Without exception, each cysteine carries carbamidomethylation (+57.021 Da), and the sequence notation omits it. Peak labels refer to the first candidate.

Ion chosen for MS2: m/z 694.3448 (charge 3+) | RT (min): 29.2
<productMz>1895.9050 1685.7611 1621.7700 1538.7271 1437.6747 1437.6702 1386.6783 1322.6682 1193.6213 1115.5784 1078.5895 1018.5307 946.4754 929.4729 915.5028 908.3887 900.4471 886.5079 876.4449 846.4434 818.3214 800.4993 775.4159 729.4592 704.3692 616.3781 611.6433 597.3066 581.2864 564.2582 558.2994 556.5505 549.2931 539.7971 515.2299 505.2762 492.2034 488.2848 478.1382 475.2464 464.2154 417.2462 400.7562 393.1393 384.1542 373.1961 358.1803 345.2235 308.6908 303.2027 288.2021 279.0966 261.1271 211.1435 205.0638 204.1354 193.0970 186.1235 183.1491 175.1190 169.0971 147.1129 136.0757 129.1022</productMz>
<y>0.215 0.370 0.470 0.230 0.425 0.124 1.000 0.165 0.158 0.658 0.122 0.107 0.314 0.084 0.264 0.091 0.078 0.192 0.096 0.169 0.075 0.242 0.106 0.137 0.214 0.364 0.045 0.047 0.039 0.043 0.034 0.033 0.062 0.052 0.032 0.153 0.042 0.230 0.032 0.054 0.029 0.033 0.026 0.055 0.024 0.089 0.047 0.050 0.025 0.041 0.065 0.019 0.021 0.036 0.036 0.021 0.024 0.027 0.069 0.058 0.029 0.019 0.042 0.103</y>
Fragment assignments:
ion	m/z
Y immonium	136.0757
b2-NH3	169.0971
y1	175.1190
b2	186.1235
y2	288.2021
y5++	308.6908
PIM[Oxidation] internal	358.1803
y7++	400.7562
y3	417.2462
y4	488.2848
y9++	539.7971
y10++	597.3066
y5	616.3781
y6	729.4592
y7	800.4993
y9	1078.5895
y10	1193.6213
y11	1322.6682
y12	1437.6747
y13	1538.7271
y14-CH4SO	1621.7700
y14	1685.7611
y16	1895.9050
Rank 1: GKPIM[Oxidation]TDEDYDALKAELR - 0.99
Modified residues: oxidation on M5; Intensity explained: 43%; Bonds covered: 14 of 17; Protein: Uncharacterized protein (CHLRE_07g340200v5, A8ITK6); Residues: 137-154; Species: Chlamydomonas reinhardtii; Residues the ladder does not order: G1-K2, P3-I4, Y10-D11

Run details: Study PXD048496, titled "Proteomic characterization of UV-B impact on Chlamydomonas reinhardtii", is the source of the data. The sample was obtained from Chlamydomonas reinhardtii. Experimental condition: material: cells, membrane-enriched pellet; treatment: control (UV-B blocked); time: 16 h; medium: High Salt Medium. Peptides were generated by digestion with trypsin. The experiment used Q Exactive HF as its mass spectrometer.